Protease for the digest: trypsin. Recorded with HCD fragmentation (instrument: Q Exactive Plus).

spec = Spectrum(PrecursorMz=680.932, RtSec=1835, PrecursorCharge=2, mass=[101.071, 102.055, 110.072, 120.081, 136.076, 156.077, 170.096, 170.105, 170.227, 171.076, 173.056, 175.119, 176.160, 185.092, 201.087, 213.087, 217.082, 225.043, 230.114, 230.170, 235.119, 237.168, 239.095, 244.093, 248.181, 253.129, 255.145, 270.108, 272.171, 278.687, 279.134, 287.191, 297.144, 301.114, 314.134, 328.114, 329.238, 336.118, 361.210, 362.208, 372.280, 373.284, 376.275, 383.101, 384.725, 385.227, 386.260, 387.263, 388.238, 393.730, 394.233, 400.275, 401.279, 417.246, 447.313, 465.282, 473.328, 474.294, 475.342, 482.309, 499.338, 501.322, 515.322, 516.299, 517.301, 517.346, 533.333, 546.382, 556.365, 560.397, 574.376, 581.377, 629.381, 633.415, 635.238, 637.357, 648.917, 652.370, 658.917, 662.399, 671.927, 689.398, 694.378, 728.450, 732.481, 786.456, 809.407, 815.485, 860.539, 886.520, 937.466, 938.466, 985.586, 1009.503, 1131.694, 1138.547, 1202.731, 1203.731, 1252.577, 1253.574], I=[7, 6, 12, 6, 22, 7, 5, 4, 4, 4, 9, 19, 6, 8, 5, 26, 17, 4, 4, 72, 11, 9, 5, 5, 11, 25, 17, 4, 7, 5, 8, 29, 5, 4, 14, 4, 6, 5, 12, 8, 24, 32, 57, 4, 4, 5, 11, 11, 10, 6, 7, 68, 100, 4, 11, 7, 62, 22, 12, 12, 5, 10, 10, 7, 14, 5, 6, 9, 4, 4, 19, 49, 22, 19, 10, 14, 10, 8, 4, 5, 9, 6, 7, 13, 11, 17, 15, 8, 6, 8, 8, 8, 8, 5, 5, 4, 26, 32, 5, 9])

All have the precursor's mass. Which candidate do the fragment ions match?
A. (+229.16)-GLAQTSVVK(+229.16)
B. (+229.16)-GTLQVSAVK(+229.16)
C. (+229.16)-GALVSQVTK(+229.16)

Best fit: B
In terms of matched b and y ions, the counts are 6 for A, 14 for B and 3 for C.

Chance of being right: 0.99
Fragment ions: 101.071: imm(Q) | 230.170: whole tag | 287.191: b1 | 376.275: y1 | 388.238: b2 | 473.328: a3 | 475.342: y2 | 501.322: b3 | 546.382: y3 | 629.381: b4 | 633.415: y4 | 671.927: prec-H2O++ | 728.450: b5 | 732.481: y5 | 815.485: b6 | 860.539: y6 | 886.520: b7 | 985.586: b8